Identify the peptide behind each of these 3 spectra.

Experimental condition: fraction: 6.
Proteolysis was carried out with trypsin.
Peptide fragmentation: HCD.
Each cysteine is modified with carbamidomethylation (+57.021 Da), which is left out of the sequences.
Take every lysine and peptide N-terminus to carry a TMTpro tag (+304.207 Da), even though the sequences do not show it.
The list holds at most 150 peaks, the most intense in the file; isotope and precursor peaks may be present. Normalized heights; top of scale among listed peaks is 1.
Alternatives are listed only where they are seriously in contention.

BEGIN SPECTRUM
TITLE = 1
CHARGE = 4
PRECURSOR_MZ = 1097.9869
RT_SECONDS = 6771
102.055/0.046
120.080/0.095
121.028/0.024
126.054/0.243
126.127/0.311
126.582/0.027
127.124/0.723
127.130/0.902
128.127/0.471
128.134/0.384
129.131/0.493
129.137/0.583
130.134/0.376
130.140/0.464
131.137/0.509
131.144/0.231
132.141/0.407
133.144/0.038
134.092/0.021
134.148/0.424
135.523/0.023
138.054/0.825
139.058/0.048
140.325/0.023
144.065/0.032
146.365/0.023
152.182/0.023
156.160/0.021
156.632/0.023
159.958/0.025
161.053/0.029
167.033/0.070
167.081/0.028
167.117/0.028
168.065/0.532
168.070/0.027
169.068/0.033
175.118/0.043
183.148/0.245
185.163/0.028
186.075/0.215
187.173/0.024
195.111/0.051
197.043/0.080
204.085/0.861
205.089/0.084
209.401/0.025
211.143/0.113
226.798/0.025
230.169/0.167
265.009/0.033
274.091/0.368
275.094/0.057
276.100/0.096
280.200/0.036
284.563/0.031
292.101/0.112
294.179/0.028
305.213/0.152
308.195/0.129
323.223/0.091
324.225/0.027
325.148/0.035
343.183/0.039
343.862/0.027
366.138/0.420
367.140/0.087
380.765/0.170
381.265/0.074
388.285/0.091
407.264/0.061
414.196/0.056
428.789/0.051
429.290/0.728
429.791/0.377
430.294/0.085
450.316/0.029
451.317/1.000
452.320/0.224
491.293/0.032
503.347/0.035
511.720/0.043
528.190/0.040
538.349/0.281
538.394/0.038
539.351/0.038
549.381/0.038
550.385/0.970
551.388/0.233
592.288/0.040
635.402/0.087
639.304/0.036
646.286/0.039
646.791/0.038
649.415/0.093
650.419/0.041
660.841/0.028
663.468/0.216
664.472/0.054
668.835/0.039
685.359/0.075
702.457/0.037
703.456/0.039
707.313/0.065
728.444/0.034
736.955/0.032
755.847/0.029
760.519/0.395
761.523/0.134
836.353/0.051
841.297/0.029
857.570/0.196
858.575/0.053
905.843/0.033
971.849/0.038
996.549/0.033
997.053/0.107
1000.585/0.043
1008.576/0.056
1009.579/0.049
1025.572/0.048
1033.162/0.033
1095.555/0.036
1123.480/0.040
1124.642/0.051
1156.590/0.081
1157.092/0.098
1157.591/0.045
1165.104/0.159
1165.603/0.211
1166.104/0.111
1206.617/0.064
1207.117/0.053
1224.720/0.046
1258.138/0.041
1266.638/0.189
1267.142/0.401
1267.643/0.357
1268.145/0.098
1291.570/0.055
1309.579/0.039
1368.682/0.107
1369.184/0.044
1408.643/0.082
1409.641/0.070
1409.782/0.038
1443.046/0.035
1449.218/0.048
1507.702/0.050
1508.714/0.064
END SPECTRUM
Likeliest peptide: DGDDEWTSVVVANVSK plus an N-glycan near 2060 Da; its composition is open - 0.90
Fragment ions: 451.32 (y1), 127.13 (tag reporter), 204.09 (HexNAc), 138.05 (HexNAc fragment), 127.12 (tag reporter), 129.14 (tag reporter), 168.07 (HexNAc-2H2O), 131.14 (tag reporter), 129.13 (tag reporter), 128.13 (tag reporter), 130.14 (tag reporter), 134.15 (tag reporter), 366.14 (HexHexNAc), 132.14 (tag reporter), 1267.14 (Y1^2+i), 128.13 (tag reporter), 130.13 (tag reporter), 274.09 (NeuAc-H2O), 1267.64 (Y1^2+2i), 126.13 (tag reporter), 538.35 (y2), 131.14 (tag reporter), 452.32 (y1+i), 186.08 (HexNAc-H2O), 1165.60 (Y0^2+i), 1266.64 (Y1^2), 1165.10 (Y0^2), 305.21 (whole tag), 292.10 (NeuAc), 1166.10 (Y0^2+2i), 1268.15 (Y1^2+3i), 367.14 (HexHexNAc+i), 205.09 (HexNAc+i), 1408.64 (b10), 1409.64 (b10+i), 707.31 (b4), 1508.71 (b11+i), 275.09 (NeuAc-H2O+i), 1291.57 (b9-H2O), 836.35 (b5), 1507.70 (b11), 139.06 (HexNAc fragment+i), 1449.22 (Y3^2), 102.06 (imm(E)), 592.29 (b3), 1123.48 (b7), 528.19 (Hex2HexNAc), 1309.58 (b9), 539.35 (y2+i), 133.14 (tag reporter), 169.07 (HexNAc-2H2O+i), 144.07 (HexNAc fragment)

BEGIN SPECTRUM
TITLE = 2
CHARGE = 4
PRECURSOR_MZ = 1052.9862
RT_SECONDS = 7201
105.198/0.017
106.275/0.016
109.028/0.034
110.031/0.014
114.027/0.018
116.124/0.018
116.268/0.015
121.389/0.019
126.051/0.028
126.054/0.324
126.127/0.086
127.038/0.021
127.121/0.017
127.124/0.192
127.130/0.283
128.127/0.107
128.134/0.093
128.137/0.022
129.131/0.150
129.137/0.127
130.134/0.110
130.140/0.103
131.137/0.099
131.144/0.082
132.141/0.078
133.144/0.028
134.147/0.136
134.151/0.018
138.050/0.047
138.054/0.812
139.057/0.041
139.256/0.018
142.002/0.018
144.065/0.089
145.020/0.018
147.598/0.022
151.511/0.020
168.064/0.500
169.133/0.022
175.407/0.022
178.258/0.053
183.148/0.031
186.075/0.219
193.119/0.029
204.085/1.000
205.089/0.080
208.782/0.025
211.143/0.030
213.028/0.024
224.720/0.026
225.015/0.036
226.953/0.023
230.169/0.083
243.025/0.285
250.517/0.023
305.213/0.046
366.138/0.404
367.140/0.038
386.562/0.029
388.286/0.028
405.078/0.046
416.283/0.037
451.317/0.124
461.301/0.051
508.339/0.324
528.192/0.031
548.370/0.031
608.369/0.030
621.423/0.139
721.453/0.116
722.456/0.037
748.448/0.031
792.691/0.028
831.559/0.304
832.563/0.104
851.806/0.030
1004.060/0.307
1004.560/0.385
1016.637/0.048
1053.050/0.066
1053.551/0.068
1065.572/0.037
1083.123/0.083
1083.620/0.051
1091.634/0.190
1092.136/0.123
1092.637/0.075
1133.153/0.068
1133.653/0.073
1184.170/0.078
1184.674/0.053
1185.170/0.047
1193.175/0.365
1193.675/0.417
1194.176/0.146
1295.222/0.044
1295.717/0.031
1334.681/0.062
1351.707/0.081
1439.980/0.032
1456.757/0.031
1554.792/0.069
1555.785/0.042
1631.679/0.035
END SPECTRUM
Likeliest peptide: GVFITNETGQPLIGK plus an N-glycan near 2027 Da; its composition is open - 0.90
Fragment ions: 204.09 (HexNAc), 138.05 (HexNAc fragment), 168.06 (HexNAc-2H2O), 1193.68 (Y1^2+i), 366.14 (HexHexNAc), 1193.18 (Y1^2), 508.34 (y2), 831.56 (y5), 127.13 (tag reporter), 186.08 (HexNAc-H2O), 127.12 (tag reporter), 1091.63 (Y0^2), 129.13 (tag reporter), 1194.18 (Y1^2+2i), 621.42 (y3), 134.15 (tag reporter), 129.14 (tag reporter), 451.32 (y1), 1092.14 (Y0^2+i), 721.45 (b4), 130.13 (tag reporter), 128.13 (tag reporter), 832.56 (y5+i), 130.14 (tag reporter), 131.14 (tag reporter), 128.13 (tag reporter), 144.07 (HexNAc fragment), 126.13 (tag reporter), 131.14 (tag reporter), 1351.71 (b10), 205.09 (HexNAc+i), 132.14 (tag reporter), 1092.64 (Y0^2+2i), 1334.68 (b10-NH3), 461.30 (b2), 1016.64 (y7), 305.21 (whole tag), 139.06 (HexNAc fragment+i), 367.14 (HexHexNAc+i), 722.46 (b4+i), 416.28 (y5^2), 1456.76 (Y4^2), 183.15 (internal PL-CO), 528.19 (Hex2HexNAc), 608.37 (b3), 211.14 (internal PL), 133.14 (tag reporter), 128.14 (tag reporter), 134.15 (tag reporter), 127.12 (tag reporter)

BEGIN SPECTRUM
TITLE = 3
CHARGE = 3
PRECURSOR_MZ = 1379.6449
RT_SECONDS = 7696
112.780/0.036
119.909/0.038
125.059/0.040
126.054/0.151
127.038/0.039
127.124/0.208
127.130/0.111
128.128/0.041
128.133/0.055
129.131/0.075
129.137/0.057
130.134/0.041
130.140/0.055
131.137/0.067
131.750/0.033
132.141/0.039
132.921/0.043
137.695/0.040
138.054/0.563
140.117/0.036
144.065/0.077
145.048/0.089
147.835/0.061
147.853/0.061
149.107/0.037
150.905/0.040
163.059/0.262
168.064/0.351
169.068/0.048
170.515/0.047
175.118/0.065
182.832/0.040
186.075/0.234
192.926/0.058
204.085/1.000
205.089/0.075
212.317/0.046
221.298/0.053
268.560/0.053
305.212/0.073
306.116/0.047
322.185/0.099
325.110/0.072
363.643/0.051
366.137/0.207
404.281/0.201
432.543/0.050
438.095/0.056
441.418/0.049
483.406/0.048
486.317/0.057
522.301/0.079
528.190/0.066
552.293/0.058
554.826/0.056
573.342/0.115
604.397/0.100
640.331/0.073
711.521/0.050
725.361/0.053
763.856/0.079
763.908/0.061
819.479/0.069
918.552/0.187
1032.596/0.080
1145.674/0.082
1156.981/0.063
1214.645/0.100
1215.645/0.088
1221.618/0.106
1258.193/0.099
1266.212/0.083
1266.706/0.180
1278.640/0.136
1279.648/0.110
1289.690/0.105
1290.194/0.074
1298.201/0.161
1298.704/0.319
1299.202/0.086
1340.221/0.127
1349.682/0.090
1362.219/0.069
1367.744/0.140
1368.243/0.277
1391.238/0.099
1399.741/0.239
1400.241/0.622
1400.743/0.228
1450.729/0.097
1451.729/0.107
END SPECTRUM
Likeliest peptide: VSINTVN[Glycan:HexNAc2Hex7]LTAGPQVM[Oxidation]EVTVFR with an M+1 precursor - 0.90
PTMs: an N-glycan of composition HexNAc2Hex7 on N7 and oxidation on M15
Bond coverage: 12 of 20
Fragment ions: 204.09 (HexNAc), 1400.24 (Y1^2+i), 138.05 (HexNAc fragment), 168.06 (HexNAc-2H2O), 1298.70 (Y0^2+i), 1399.74 (Y1^2), 186.08 (HexNAc-H2O), 1400.74 (Y1^2+2i), 127.12 (tag reporter), 366.14 (HexHexNAc), 404.28 (b1), 918.55 (b6), 1298.20 (Y0^2), 1278.64 (y11), 127.13 (tag reporter), 1279.65 (y11+i), 1451.73 (y13+i), 1221.62 (y10), 1214.65 (y11-CH4SO), 604.40 (b3), 322.19 (y2), 1450.73 (y13), 1349.68 (y12), 1215.65 (y11-CH4SO+i), 1299.20 (Y0^2+2i), 1145.67 (b8), 1032.60 (b7), 522.30 (y4), 144.07 (HexNAc fragment), 129.13 (tag reporter), 205.09 (HexNAc+i), 305.21 (whole tag), 819.48 (b5), 131.14 (tag reporter), 528.19 (Hex2HexNAc), 175.12 (y1), 129.14 (tag reporter), 128.13 (tag reporter), 130.14 (tag reporter), 169.07 (HexNAc-2H2O+i), 130.13 (tag reporter), 128.13 (tag reporter), 132.14 (tag reporter)